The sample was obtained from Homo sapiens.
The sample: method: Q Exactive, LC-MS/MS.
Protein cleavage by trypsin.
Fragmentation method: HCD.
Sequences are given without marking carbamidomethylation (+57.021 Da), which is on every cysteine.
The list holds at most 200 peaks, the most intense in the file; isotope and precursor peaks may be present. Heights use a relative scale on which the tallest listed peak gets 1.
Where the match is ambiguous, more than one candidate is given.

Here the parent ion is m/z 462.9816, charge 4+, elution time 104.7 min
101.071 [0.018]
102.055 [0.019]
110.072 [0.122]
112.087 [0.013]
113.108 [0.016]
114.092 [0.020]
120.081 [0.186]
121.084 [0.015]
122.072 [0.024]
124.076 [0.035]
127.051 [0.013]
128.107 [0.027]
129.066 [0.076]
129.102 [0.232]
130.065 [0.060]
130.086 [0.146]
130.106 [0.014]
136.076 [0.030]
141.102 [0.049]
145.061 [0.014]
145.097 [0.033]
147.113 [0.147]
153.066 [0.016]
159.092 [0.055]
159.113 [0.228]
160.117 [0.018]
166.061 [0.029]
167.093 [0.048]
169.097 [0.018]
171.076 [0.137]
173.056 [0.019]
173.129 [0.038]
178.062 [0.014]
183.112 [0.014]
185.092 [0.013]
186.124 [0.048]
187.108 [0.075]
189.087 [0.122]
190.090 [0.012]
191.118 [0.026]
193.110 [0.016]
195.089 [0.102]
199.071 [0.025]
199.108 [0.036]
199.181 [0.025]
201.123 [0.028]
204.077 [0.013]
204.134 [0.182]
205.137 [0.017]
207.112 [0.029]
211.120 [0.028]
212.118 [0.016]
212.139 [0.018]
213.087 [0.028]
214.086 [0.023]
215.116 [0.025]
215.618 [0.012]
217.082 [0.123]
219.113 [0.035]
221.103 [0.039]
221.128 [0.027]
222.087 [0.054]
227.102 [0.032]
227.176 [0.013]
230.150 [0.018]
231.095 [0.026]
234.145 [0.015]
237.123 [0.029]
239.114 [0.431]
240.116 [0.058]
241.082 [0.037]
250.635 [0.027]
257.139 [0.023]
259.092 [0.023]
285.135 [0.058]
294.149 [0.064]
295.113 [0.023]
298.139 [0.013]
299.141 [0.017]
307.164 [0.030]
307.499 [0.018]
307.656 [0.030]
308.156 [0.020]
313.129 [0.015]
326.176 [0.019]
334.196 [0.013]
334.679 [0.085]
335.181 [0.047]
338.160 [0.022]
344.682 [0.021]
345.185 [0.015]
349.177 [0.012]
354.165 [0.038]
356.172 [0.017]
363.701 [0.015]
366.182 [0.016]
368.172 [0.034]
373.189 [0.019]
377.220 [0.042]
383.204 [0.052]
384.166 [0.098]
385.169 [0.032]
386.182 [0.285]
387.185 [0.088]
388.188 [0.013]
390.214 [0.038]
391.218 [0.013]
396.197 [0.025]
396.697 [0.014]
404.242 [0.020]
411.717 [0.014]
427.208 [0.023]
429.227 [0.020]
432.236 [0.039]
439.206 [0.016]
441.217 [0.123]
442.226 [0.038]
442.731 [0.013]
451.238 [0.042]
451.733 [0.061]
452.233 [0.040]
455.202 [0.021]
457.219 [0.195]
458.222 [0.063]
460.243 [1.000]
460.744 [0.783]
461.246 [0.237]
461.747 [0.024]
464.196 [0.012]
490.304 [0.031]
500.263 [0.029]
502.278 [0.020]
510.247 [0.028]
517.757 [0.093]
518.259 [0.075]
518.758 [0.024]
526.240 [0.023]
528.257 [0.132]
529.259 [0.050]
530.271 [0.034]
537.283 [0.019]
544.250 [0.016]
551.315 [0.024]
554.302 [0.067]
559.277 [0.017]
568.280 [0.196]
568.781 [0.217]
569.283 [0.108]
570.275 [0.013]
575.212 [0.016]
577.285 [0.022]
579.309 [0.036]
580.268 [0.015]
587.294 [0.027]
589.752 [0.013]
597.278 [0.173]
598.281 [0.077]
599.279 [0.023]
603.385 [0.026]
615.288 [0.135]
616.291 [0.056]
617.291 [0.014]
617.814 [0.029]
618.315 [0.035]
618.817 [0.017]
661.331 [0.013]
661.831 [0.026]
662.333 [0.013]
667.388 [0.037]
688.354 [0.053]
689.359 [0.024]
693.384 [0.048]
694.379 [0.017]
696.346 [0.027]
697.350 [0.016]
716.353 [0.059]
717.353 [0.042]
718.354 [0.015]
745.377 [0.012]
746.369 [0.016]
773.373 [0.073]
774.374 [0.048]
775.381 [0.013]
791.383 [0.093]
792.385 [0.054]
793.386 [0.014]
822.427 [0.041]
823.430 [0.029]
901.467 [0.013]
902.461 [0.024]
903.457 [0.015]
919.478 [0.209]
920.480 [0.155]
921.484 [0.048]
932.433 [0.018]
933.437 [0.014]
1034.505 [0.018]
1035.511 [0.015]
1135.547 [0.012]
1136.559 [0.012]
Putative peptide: THFAASVTDPERFWGK - firm
Mods: none; Precursor error: +1.0 ppm; Protein: Acyl-CoA synthetase short-chain family member 3, mitochondrial (ACSS3, Q9H6R3); Neutral mass: 1847.897 Da; Stretches of unproven order: T1-H2
Matched peaks: 102.055 -> imm. E, 110.072 -> imm. H, 112.087 -> imm. R-NH3, 120.081 -> imm. F, 121.084 -> imm. F isotope, 129.102 -> y1-H2O, 130.086 -> y1-NH3, 130.106 -> y1-H2O isotope, 147.113 -> y1, 159.092 -> imm. W, 173.129 -> internal-VT-CO, 183.112 -> internal-VT-H2O, 185.092 -> internal-DP-CO, 186.124 -> y2-H2O, 187.108 -> y2-NH3, 189.087 -> internal-TD-CO, 190.090 -> internal-TD-CO isotope, 191.118 -> internal-FA-CO, 199.071 -> internal-TD-H2O, 199.108 -> internal-PE-CO, 201.123 -> internal-VT, 204.134 -> y2, 205.137 -> y2 isotope, 211.120 -> a2, 213.087 -> internal-DP, 217.082 -> internal-TD, 219.113 -> internal-FA, 221.103 -> b2-H2O, 227.102 -> internal-PE, 239.114 -> b2, 240.116 -> b2 isotope, 257.139 -> internal-HF-CO, 285.135 -> internal-HF, 299.141 -> b6-H2O++, 307.164 -> y7+++, 307.499 -> y7+++ isotope, 356.172 -> internal-HFA, 368.172 -> b3-H2O, 373.189 -> y3-NH3, 383.204 -> internal-PER, 386.182 -> b3, 387.185 -> b3 isotope, 388.188 -> b3 2nd isotope, 390.214 -> y3, 391.218 -> y3 isotope, 411.717 -> y6++, 427.208 -> internal-HFAA, 429.227 -> a4, 439.206 -> b4-H2O, 451.238 -> y7-H2O++, 451.733 -> y7-NH3++, 452.233 -> y7-NH3++ isotope, 457.219 -> b4, 458.222 -> b4 isotope, 460.243 -> y7++, 460.744 -> y7++ isotope, 461.246 -> y7++ 2nd isotope, 461.747 -> y7++ 3rd isotope, 500.263 -> a5, 510.247 -> b5-H2O, 517.757 -> y8++, 518.259 -> y8++ isotope, 518.758 -> y8++ 2nd isotope, 528.257 -> b5, 529.259 -> b5 isotope, 530.271 -> internal-PERF, 537.283 -> y4, 559.277 -> y9-H2O++, 568.280 -> y9++, 568.781 -> y9++ isotope, 569.283 -> y9++ 2nd isotope, 587.294 -> a6, 597.278 -> b6-H2O, 598.281 -> b6-H2O isotope, 599.279 -> b6-H2O 2nd isotope, 615.288 -> b6, 616.291 -> b6 isotope, 617.291 -> b6 2nd isotope, 617.814 -> y10++, 618.315 -> y10++ isotope, 618.817 -> y10++ 2nd isotope, 661.331 -> y11++, 693.384 -> y5, 696.346 -> b7-H2O, 697.350 -> b7-H2O isotope, 716.353 -> internal-PERFW, 717.353 -> internal-PERFW isotope, 718.354 -> internal-PERFW 2nd isotope, 773.373 -> internal-PERFWG, 774.374 -> internal-PERFWG isotope, 775.381 -> internal-PERFWG 2nd isotope, 822.427 -> y6, 823.430 -> y6 isotope, 901.467 -> y7-H2O, 919.478 -> y7, 920.480 -> y7 isotope, 921.484 -> y7 2nd isotope, 1034.505 -> y8, 1035.511 -> y8 isotope, 1135.547 -> y9, 1136.559 -> y9 isotope